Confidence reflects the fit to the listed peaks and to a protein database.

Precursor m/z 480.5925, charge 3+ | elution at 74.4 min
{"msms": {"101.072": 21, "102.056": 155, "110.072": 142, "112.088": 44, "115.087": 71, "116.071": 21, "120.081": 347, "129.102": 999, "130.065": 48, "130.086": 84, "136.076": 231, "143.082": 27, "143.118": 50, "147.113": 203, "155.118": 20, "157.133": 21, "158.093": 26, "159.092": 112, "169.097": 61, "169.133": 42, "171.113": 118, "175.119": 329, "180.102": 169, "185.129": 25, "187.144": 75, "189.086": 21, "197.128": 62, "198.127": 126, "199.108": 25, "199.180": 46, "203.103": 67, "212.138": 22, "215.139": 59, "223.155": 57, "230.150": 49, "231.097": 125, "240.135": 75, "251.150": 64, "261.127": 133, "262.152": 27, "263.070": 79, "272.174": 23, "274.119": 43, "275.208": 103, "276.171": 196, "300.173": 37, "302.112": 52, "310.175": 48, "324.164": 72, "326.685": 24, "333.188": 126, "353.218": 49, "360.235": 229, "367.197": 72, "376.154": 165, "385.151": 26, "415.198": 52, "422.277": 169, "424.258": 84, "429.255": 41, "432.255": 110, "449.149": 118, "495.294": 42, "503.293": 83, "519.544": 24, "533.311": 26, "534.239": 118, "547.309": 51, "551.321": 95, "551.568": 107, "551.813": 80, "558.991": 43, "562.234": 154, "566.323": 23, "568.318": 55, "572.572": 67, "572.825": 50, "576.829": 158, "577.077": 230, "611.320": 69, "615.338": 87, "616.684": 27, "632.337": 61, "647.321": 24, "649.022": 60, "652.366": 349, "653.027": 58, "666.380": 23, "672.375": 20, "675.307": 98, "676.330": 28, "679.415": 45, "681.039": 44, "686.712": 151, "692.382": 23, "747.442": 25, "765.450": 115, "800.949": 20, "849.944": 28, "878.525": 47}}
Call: IM[Oxidation]DWLITEFKK, very strong
Mods: oxidation on M2
Formula: C68H106N14O18S
Theoretical neutral mass: 1438.7530 Da
Precursor mass error: +1.8 ppm
Backbone bonds with an ion: 9 of 10
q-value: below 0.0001
Organism: Myxococcus xanthus
Identified fragments: E immonium = 102.056, F immonium = 120.081, y(1)-H2O+ = 129.102, y(1)-NH3+ = 130.086, y(1)+ = 147.113, W immonium = 159.092, b(2)-CH4SO+ = 197.128, b(2)+ = 261.127, y(2)+ = 275.208, y(5)++ = 326.685, b(3)+ = 376.154, internal DWL = 415.198, y(3)+ = 422.277, internal M[Oxidation]DW = 449.149, y(4)-H2O+ = 533.311, a(4)+ = 534.239, y(4)+ = 551.321, b(4)+ = 562.234, b(5)-CH4SO+ = 611.320, b(10)++ = 647.321, y(5)+ = 652.366, b(5)+ = 675.307, y(6)-H2O+ = 747.442, y(6)+ = 765.450, y(7)+ = 878.525

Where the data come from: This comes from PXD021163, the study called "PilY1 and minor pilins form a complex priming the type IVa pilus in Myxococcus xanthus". The sample material stems from Myxococcus xanthus DK 1622. The sample: strain: DK1622 derivative. Proteins were subjected to digestion with trypsin. Acquisition instrument: Q Exactive.